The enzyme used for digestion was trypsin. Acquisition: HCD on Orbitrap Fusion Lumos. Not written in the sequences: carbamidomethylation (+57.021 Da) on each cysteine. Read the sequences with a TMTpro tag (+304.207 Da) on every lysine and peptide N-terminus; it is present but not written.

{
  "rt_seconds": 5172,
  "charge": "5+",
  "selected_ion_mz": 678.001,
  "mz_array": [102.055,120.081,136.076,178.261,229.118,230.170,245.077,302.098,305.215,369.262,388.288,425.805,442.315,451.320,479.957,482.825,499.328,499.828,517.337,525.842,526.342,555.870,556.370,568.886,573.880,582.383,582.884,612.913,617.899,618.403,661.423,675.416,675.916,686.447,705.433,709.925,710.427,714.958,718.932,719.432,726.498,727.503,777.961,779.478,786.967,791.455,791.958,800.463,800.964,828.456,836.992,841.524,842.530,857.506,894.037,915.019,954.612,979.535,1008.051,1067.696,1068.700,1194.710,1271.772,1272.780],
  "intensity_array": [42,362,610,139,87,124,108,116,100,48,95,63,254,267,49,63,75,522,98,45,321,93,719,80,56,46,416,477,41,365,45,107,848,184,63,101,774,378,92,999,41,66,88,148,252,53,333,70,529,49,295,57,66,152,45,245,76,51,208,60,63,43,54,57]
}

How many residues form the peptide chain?
It has 20 residues.

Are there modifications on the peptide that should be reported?
No, none.

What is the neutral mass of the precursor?
A neutral mass of 3384.969 Da follows from (m/z − 1.00728) × 5.

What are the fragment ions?
451.320	y1 +K
442.315	y2²⁺ +K
499.828	y3²⁺ +D
556.370	y4²⁺ +L
612.913	y5²⁺ +L
686.447	y6²⁺ +F
714.958	y7²⁺ +G
779.478	y8²⁺ +E
836.992	y9²⁺ +D
369.262	b1²⁺ +K
425.805	b2²⁺ +L
482.825	b4²⁺ +GG
526.342	b5²⁺ +S
582.884	b6²⁺ +L
618.403	b7²⁺ +A
675.916	b8²⁺ +D
719.432	b9²⁺ +S
800.964	b10²⁺ +Y
857.506	b11²⁺ +L
915.019	b12²⁺ +D
979.535	b13²⁺ +E
1008.051	b14²⁺ +G
517.337	b5-H2O²⁺
573.880	b6-H2O²⁺
710.427	b9-H2O²⁺
791.958	b10-H2O²⁺
229.118	internal-LD
245.077	internal-DE
302.098	internal-DEG
661.423	internal-LDK
102.055	immonium E
120.081	immonium F
136.076	immonium Y
305.215	intact tag

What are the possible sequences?
#1 KLGGSLADSYLDEGFLLDKK | almost certain, 99%

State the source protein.
T-complex protein 1 subunit beta (Cct2, P80314), residues 204 to 223.

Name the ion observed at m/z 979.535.
That peak, m/z 979.535, is b13²⁺: the first 13 residues (KLGGSLADSYLDE), charge 2+.